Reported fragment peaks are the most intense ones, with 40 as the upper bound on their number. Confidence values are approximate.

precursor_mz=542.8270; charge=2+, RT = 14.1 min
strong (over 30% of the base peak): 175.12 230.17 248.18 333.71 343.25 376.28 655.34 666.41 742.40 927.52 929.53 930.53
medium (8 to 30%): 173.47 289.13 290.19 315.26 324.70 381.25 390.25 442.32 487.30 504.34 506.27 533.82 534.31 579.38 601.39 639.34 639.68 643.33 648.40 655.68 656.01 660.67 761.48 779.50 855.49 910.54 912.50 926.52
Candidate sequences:
#1 [+229.1629]-IVHSIMR 99%
Molecular formula: C45[13C]4H86N13[15N]O11S | Monoisotopic mass: 1083.6426 Da | Matched intensity: 49% | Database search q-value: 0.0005 | Protein's organism: Chaetomium thermophilum
Assignments:
175.12 → y1
506.27 → y4
643.33 → y5
742.40 → y6
343.25 → b1
442.32 → b2
579.38 → b3
666.41 → b4
333.71 → b4++
779.50 → b5
390.25 → b5++
910.54 → b6
289.13 → y2-NH3
648.40 → b4-H2O
324.70 → b4-H2O++
761.48 → b5-H2O
381.25 → b5-H2O++
315.26 → a1
533.82 → prec-H2O++
534.31 → prec-NH3++
230.17 → cleaved tag

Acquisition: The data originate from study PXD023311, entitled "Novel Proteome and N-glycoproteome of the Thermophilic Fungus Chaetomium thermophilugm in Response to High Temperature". Organism: Thermochaetoides thermophila. Sample conditions: strain: CGMCC 3.17990; material: mycelium; medium: CCM medium; time: 3 days growth; temperature: 30, 50 and 55 °C mixed in one TMT set; fraction: 16. Protein digestion was performed with trypsin. Mass spectrometer: Q Exactive Plus. Fragmentation method: HCD.